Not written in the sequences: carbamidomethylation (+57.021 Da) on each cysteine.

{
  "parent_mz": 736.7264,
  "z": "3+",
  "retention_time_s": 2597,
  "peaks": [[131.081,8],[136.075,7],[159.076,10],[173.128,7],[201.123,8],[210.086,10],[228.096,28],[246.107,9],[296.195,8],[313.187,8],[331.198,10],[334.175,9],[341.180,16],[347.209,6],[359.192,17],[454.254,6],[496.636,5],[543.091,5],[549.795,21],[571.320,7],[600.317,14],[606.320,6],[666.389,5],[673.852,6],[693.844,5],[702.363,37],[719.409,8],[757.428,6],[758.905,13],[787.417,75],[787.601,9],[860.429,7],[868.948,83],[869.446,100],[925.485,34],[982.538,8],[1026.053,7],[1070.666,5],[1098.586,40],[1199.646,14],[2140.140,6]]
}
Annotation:
- y9, 1098.586
- y9++, 549.795
- y10++, 600.317
- y11++, 673.852
- y12++, 702.363
- y13++, 758.905
- y14++, 787.417
- y15++, 868.948
- y16++, 925.485
- b2, 159.076
- b3, 246.107
- b4, 359.192
- y12-NH3++, 693.844
- y15-NH3++, 860.429
- b3-H2O, 228.096
- b4-H2O, 341.180
- a2, 131.081
- a4, 331.198
- internal SL-CO, 173.128
- internal SL, 201.123
- internal LYG, 334.175
- immonium Y, 136.075
- y15++ 13C, 869.446
Potential peptides:
1. ASSLLYGLGFTPDEQKRPTK, 99%
Modifications: none
Formula: C99H158N26O31
Monoisotopic mass: 2207.1586 Da
Precursor mass error: -0.6 ppm
Share of listed intensity explained: 81%
Cleavages seen: 10 of 19
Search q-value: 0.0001
Protein match: ABC transporter domain-containing protein (abcf-3, Q20306)
Protein's organism: Caenorhabditis elegans
Observed mass: 2207.157 Da
Stretches of unproven order: A1-S2, P12-K20

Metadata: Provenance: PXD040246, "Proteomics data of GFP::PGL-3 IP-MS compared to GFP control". The sample analysed here came from Caenorhabditis elegans. The sample: material: embryos; treatment: heat stress (26 °C); extract: GFP-Trap immunoprecipitation. Digestion enzyme: trypsin. Fragmentation: HCD; instrument: Orbitrap Exploris 480.